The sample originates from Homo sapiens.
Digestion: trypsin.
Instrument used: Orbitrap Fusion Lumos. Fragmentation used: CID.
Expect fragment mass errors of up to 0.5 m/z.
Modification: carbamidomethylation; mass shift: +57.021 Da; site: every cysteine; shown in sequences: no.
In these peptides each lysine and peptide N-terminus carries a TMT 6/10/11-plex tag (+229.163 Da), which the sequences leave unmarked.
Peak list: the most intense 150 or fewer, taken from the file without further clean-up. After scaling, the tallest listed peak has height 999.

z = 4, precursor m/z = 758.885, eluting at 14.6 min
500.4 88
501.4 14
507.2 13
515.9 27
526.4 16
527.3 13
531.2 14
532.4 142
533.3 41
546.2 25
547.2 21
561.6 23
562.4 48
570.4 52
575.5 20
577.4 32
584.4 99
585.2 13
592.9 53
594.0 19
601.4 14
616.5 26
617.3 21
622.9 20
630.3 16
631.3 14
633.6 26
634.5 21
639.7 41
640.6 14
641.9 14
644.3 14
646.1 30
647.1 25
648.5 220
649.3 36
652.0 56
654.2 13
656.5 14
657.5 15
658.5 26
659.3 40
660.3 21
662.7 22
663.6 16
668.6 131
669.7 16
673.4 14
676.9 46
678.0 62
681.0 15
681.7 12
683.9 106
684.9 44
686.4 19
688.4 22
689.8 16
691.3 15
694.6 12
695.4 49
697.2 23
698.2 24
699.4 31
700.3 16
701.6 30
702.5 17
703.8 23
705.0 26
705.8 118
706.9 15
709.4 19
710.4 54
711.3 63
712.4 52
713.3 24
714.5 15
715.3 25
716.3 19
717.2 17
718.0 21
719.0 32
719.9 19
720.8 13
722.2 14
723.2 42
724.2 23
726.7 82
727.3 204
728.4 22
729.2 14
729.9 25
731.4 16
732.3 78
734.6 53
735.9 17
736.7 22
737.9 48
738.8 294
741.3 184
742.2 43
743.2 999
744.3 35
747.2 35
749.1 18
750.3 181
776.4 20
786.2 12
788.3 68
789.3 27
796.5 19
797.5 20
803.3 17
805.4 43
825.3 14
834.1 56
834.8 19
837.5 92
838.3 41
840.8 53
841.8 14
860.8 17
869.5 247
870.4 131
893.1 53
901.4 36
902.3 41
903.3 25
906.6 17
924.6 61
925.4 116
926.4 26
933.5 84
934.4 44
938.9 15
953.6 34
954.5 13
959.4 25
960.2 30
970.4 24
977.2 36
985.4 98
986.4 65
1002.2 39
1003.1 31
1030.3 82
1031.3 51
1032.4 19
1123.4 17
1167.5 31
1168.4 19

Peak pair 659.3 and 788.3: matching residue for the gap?
Peak-to-peak difference 129.0; matches glutamate (E), residue mass 129.0.

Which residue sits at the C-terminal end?
Arginine, symbol R.

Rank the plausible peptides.
STQIENQHQGAQDTSDLM(+15.99)SPSKR
Est. probability: 99%

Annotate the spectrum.
532.4  y2 or y7++
546.2  b3
584.4  b8++
648.5  b9++
659.3  b4
660.3  b4 iso1
668.6  y16+++
683.9  y10++
741.3  y11++
743.2  y18-H2O+++
788.3  b5
789.3  b5 iso1
869.5  y14++
902.3  b6
903.3  b6 iso1
933.5  y15++
985.4  b16++
1030.3  b7
1031.3  b7 iso1
1167.5  b8
1168.4  b8 iso1

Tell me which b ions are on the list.
b3, b4, b5, b6, b7, b8, b9 and b16.

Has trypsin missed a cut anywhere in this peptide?
1 (after K22).